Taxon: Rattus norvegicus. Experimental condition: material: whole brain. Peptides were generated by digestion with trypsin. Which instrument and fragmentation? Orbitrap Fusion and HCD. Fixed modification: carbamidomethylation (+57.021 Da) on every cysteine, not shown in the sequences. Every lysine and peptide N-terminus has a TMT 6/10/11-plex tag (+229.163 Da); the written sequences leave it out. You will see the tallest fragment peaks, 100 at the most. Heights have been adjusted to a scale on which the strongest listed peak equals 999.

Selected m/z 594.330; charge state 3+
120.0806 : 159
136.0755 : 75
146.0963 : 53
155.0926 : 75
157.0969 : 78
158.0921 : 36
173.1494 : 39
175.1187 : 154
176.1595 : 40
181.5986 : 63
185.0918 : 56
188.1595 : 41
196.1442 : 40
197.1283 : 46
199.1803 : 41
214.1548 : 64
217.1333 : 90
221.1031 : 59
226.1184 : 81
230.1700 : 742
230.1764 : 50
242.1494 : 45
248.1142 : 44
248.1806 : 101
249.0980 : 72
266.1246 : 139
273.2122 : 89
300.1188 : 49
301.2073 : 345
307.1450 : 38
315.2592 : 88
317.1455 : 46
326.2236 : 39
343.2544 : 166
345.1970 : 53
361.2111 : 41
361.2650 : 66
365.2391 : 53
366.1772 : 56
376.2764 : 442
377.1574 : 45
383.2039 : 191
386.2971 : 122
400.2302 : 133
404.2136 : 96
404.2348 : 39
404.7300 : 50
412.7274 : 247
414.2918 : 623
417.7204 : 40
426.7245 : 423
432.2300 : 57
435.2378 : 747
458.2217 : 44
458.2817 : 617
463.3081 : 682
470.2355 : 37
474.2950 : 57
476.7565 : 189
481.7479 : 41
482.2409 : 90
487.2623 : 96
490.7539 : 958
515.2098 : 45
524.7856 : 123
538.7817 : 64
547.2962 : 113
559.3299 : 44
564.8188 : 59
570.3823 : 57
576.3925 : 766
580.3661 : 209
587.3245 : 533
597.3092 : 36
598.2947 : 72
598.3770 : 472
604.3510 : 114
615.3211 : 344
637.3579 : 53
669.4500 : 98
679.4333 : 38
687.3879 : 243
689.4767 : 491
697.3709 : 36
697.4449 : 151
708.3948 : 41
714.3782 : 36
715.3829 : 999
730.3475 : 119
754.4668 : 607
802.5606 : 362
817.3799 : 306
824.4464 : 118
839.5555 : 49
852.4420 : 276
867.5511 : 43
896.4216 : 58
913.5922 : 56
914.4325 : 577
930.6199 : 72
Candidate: ALPSVGLPSDQSPQR
Confidence in the match: 0.99
Mods: only the fixed ones
Molecular formula: C74[13C]4H130N21[15N]O25
Explained intensity: 34%
Bond coverage: 12 of 14
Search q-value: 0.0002
Protein's organism: Rattus norvegicus
Residues whose order the peaks leave open: P3-S4, P13-Q14
Annotated peaks: 175.1187 = y1, 400.2302 = y3, 487.2623 = y4, 615.3211 = y5, 730.3475 = y6, 817.3799 = y7, 914.4325 = y8, 301.2073 = b1, 414.2918 = b2, 598.3770 = b4, 697.4449 = b5, 754.4668 = b6, 867.5511 = b7, 158.0921 = y1-NH3, 383.2039 = y3-NH3, 470.2355 = y4-NH3, 597.3092 = y5-H2O, 598.2947 = y5-NH3, 896.4216 = y8-H2O, 580.3661 = b4-H2O, 679.4333 = b5-H2O, 273.2122 = a1, 386.2971 = a2, 570.3823 = a4, 669.4500 = a5, 839.5555 = a7, 300.1188 = internal PSD, 515.2098 = internal PSDQS, 230.1700 = cleaved tag